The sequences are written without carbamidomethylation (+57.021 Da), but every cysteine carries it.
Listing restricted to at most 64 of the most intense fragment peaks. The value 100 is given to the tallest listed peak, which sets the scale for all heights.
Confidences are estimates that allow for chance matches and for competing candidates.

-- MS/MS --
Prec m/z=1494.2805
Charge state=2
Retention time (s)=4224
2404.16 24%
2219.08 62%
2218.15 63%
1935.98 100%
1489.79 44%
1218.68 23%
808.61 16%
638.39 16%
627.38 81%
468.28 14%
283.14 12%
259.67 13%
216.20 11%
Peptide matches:
* TIAVTVANPANPWYGVDFETTIPELIR (60%)
* none of these (40%)
Neutral mass: 2986.546 Da
Ion assignments:
1935.98	y16
627.38	y5
2218.15	y19
1489.79	y13
1218.68	y10
638.39	b7-H2O
468.28	b5-H2O
283.14	int(ANP)

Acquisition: Species listed for the study: Anaerostipes caccae and Pseudoramibacter alactolyticus. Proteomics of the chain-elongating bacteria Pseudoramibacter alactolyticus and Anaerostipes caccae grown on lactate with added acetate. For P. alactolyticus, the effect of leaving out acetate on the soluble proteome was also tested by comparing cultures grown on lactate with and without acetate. Sample conditions: material: cells; time: mid-exponential phase. Protease used: trypsin. Acquisition details: instrument Q Exactive, fragmentation HCD.